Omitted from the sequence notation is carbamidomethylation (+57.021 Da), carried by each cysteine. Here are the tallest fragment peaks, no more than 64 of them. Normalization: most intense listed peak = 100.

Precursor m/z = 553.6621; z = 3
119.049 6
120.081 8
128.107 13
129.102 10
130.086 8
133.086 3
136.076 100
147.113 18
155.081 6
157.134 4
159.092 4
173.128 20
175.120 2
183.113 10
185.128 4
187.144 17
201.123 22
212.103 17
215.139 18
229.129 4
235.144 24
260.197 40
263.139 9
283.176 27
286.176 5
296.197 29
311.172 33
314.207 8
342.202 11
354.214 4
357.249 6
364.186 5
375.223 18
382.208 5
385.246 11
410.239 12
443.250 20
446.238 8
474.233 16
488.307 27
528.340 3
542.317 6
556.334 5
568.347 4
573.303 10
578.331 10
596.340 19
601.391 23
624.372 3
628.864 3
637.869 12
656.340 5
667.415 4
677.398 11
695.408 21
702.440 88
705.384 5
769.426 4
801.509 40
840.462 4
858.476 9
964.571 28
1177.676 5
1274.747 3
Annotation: [(147.113, "y1 +K"), (260.197, "y2 +I"), (375.223, "y3 +D"), (488.307, "y4 +L"), (601.391, "y5 +L"), (702.440, "y6 +T"), (801.509, "y7 +V"), (964.571, "y8 +Y"), (1177.676, "y11 +GGV"), (637.869, "y12^2 +P"), (201.123, "b2 +VT"), (314.207, "b3 +L"), (385.246, "b4 +A"), (596.340, "b7 +PGG"), (695.408, "b8 +V"), (858.476, "b9 +Y"), (129.102, "y1-H2O"), (130.086, "y1-NH3"), (628.864, "y12-H2O^2"), (183.113, "b2-H2O"), (296.197, "b3-H2O"), (578.331, "b7-H2O"), (677.398, "b8-H2O"), (840.462, "b9-H2O"), (173.128, "a2"), (357.249, "a4"), (568.347, "a7"), (667.415, "a8"), (155.081, "internal-PG"), (157.134, "internal-LA-CO"), (185.128, "internal-LA"), (187.144, "internal-TL-CO"), (212.103, "internal-PGG"), (215.139, "internal-TL"), (235.144, "internal-VY-CO"), (263.139, "internal-VY"), (286.176, "internal-TLA"), (311.172, "internal-PGGV"), (342.202, "internal-LLD"), (364.186, "internal-YVT"), (443.250, "internal-TLLD"), (474.233, "internal-PGGVY"), (573.303, "internal-PGGVYV"), (136.076, "Y immonium")]
Matches:
1. VTLAPGGVYVTLLDIK, probability 99%
Mods: none
Formula: C78H131N17O22
Monoisotopic mass: 1657.9655 Da
Matched intensity: 86%
Cleavages seen: 13 of 15
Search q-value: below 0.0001
Residues the ladder does not order: V1-T2

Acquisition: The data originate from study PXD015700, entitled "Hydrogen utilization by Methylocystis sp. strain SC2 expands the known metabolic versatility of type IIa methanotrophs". Sample species: Methylocystis hydrogenophila. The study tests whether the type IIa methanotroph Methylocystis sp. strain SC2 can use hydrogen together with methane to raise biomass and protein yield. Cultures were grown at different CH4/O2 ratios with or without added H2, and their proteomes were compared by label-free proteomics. Sample conditions: strain: SC2; material: cells. The proteins had been digested by trypsin. Instrument of acquisition: Q Exactive.